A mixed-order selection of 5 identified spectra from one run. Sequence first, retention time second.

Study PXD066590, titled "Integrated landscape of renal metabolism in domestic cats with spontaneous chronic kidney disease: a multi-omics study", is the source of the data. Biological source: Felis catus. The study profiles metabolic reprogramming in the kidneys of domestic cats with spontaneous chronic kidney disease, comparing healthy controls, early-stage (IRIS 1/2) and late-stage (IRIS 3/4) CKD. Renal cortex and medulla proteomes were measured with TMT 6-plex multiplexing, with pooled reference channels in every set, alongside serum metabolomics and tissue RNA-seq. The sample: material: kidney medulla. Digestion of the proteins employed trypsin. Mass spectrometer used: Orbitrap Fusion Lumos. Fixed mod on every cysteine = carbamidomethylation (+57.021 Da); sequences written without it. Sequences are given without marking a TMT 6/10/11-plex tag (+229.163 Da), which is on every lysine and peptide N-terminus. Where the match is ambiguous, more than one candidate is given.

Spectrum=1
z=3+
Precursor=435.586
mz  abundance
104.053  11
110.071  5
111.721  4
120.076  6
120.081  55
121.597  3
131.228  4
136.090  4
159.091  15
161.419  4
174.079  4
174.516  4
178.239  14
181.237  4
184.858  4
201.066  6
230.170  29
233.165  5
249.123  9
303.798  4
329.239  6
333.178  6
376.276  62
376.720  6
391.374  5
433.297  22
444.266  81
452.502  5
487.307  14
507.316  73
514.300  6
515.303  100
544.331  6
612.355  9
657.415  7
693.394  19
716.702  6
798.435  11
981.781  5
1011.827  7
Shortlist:
1. VDAPWMK (99%)
Annotated peaks:
- 104.053: imm(M)
- 159.091: imm(W)
- 230.170: cleaved tag
- 329.239: b1
- 376.276: y1
- 444.266: b2
- 487.307: a3
- 507.316: y2
- 515.303: b3
- 612.355: b4
- 693.394: y3
- 798.435: b5
Eluted at 96.5 min

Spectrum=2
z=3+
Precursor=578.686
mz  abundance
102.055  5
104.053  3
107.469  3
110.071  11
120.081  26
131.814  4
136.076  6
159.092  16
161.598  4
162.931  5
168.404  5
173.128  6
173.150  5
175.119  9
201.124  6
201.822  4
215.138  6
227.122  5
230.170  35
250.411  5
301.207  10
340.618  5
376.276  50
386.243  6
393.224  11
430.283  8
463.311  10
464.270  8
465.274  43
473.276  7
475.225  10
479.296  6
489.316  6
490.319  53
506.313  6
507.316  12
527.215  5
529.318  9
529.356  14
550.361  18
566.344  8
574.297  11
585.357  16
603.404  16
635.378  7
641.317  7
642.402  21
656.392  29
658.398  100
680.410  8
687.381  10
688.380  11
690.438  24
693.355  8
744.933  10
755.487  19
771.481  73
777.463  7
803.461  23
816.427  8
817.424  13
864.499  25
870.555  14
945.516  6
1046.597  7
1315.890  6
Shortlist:
1. SIVELVSSSLNK (99%)
Annotated peaks:
- 102.055: imm(E)
- 173.128: int. SL-CO
- 201.124: int. SL
- 230.170: cleaved tag
- 376.276: y1
- 430.283: b2
- 473.276: y7-H2O²⁺
- 490.319: y2
- 529.356: b3
- 603.404: y3
- 658.398: b4
- 690.438: y4
- 771.481: b5
- 777.463: y5
- 864.499: y6
- 870.555: b6
Eluted at 144.7 min

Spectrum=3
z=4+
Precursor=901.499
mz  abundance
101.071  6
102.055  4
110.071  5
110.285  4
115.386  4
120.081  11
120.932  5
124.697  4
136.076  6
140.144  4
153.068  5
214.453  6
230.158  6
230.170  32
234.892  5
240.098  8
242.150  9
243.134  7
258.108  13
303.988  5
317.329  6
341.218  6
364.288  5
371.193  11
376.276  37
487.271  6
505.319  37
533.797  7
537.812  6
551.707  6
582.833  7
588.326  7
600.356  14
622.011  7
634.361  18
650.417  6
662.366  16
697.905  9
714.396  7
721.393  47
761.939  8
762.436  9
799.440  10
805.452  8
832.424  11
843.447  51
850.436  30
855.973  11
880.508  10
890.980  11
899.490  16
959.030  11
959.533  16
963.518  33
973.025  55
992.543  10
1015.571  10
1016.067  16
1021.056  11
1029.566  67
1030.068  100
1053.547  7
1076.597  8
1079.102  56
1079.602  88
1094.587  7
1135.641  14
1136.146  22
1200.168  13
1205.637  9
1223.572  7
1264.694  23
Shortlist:
1. QELNEPPKQSTSFLVLQEILESEEK (99%)
Annotated peaks:
- 101.071: imm(Q)
- 102.055: imm(E)
- 120.081: imm(F)
- 230.170: cleaved tag
- 240.098: int. QE-H2O
- 242.150: int. LQ
- 243.134: int. EL
- 258.108: int. QE
- 341.218: int. VLQ
- 371.193: int. LQE
- 376.276: y1
- 487.271: b2
- 505.319: y2
- 600.356: b3
- 634.361: y3
- 697.905: b8²⁺
- 714.396: b4
- 721.393: y4
- 761.939: b9²⁺
- 762.436: b9²⁺+i
- 805.452: b10²⁺
- 832.424: y5-H2O
- 843.447: b5
- 850.436: y5
- 855.973: b11²⁺
- 890.980: b12-NH3²⁺
- 899.490: b12²⁺
- 963.518: y6
- 973.025: b13²⁺
- 1021.056: b14-NH3²⁺
- 1029.566: b14²⁺
- 1030.068: b14²⁺+i
- 1076.597: y7
- 1079.102: b15²⁺
- 1079.602: b15²⁺+i
- 1135.641: b16²⁺
- 1136.146: b16²⁺+i
- 1205.637: y8
Eluted at 148.1 min

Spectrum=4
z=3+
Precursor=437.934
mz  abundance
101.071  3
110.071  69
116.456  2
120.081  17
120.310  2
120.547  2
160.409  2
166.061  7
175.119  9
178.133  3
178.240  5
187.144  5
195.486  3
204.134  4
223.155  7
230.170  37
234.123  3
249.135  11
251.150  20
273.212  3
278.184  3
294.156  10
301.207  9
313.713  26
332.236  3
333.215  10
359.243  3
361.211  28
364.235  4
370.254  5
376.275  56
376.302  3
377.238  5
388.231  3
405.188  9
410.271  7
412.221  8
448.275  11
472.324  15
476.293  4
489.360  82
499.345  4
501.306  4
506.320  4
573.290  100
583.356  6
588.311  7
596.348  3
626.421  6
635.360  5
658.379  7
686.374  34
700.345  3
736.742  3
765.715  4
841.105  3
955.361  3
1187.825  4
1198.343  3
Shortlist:
1. MPDLHLK (98%)
Annotated peaks:
- 110.071: imm(H)
- 223.155: int. LH-CO
- 230.170: cleaved tag
- 251.150: int. LH
- 313.713: y3²⁺
- 333.215: a1
- 361.211: b1
- 364.235: int. LHL
- 370.254: y4²⁺
- 376.275: y1
- 412.221: b5²⁺
- 476.293: y6²⁺
- 489.360: y2
- 573.290: b3
- 626.421: y3
- 658.379: a4
- 686.374: b4
Eluted at 72.1 min

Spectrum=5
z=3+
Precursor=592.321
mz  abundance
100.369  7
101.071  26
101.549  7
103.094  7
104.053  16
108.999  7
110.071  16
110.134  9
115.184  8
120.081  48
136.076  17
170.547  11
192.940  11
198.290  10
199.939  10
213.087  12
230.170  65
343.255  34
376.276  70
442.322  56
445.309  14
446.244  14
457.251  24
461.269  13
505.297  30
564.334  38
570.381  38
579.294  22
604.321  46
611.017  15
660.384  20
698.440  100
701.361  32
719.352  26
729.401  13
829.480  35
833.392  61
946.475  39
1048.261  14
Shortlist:
1. LVQQMLNDFGPQR (99%)
Annotated peaks:
- 101.071: imm(Q)
- 104.053: imm(M)
- 120.081: imm(F)
- 230.170: cleaved tag
- 343.255: b1
- 442.322: b2
- 457.251: y4
- 570.381: b3
- 604.321: y5
- 698.440: b4
- 719.352: y6
- 829.480: b5
- 833.392: y7
- 946.475: y8
Eluted at 140.7 min